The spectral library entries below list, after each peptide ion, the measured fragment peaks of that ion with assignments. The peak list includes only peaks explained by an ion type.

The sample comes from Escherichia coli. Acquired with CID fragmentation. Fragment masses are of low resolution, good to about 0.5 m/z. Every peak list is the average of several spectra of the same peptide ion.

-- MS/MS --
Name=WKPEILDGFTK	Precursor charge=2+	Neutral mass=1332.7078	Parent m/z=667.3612
298.10 = 31 = b(2)-17, 315.10 = 11 = b(2), 452.20 = 6 = y(4), 453.30 = 1 = y(4) M+1, 510.40 = 3 = y(9)(2+), 567.20 = 2 = y(5),
574.50 = 3 = y(10)(2+), 882.30 = 4 = b(7), 883.40 = 2 = b(7) M+1, 1001.40 = 2 = y(9)-18, 1019.40 = 100 = y(9), 1020.40 = 46 = y(9) M+1
Match confidence: confident, 99%